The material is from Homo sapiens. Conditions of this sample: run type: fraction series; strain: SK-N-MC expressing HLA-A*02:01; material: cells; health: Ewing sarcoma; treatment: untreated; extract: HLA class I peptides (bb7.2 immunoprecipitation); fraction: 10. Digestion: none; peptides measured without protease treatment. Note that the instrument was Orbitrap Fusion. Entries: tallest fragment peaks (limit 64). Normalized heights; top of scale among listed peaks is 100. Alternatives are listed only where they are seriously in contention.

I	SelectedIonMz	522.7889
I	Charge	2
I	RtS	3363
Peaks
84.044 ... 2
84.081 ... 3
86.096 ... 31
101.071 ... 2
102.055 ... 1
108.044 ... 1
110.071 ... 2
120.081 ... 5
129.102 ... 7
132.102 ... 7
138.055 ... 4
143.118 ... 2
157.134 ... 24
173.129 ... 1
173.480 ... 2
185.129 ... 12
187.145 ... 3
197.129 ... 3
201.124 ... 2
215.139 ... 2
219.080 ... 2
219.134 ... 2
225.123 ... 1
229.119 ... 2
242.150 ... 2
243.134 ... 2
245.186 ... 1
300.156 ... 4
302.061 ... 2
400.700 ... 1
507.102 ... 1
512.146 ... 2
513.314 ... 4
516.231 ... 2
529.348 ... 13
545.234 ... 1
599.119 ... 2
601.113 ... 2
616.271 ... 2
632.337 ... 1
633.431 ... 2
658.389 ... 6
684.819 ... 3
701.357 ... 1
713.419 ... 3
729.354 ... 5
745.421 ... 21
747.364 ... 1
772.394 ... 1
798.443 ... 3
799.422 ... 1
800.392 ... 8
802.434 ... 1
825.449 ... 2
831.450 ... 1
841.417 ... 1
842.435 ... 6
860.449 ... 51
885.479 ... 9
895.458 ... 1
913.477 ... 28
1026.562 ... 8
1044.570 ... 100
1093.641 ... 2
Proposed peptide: ALDSEGRALL - confident
PTMs: none
Error: +2.0 ppm
Backbone bonds with an ion: 7 of 9
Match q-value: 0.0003
From protein: DNA-(apurinic or apyrimidinic site) endonuclease 2 (APEX2, Q9UBZ4)
Location: 126-135
Organism: Homo sapiens
Observed mass: 1043.563 Da
Stretches of unproven order: A1-L2, G6-R7
Annotated peaks:
* 84.044 = immonium E-H2O
* 86.096 = immonium L/I
* 102.055 = immonium E
* 132.102 = y1
* 157.134 = a2
* 185.129 = b2
* 201.124 = int(LD-CO)
* 229.119 = int(LD)
* 245.186 = y2
* 300.156 = b3
* 400.700 = b8²⁺
* 516.231 = b5
* 529.348 = y5
* 658.389 = y6
* 701.357 = a7
* 729.354 = b7
* 745.421 = y7
* 772.394 = a8
* 800.392 = b8
* 842.435 = y8-H2O
* 860.449 = y8
* 885.479 = a9
* 895.458 = b9-H2O
* 913.477 = b9
* 1044.570 = precursor